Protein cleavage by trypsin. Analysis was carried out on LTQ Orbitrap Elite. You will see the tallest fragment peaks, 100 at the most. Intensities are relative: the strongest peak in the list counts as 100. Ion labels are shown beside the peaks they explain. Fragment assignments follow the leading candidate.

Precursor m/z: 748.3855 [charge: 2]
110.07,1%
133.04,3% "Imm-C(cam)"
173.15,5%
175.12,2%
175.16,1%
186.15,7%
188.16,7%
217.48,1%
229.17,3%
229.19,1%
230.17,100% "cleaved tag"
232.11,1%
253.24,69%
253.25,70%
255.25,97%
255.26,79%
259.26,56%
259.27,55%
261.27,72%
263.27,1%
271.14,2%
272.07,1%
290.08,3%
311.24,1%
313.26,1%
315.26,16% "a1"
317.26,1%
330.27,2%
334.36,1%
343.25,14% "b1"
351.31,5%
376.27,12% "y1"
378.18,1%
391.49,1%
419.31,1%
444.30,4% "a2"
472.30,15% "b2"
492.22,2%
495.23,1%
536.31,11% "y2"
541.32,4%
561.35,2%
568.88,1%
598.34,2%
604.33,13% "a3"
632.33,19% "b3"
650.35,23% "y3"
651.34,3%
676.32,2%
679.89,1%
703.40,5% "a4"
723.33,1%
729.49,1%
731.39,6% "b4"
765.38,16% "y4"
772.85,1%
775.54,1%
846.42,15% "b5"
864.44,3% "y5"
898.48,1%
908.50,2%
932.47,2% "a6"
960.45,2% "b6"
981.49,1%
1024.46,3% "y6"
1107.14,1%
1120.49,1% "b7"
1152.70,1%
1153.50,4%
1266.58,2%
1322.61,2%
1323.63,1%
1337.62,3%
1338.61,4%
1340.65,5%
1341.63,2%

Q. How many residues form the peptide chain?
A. Number of residues: 8.

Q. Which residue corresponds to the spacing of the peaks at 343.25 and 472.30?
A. A gap of 129.05 fits glutamate (E), residue mass 129.04.

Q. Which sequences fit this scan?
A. (tmt)-IEC(cam)VN(deam)NC(cam)K(tmt), probability 0.99

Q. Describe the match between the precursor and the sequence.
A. Calculation gives m/z 748.3861, hence an error of -0.8 ppm.

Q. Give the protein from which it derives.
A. Glucosidase 2 subunit beta (MGAL_10B008376, A0A8B6BHJ8), residues 119 to 126.

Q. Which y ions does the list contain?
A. y1, y2, y3, y4, y5 and y6.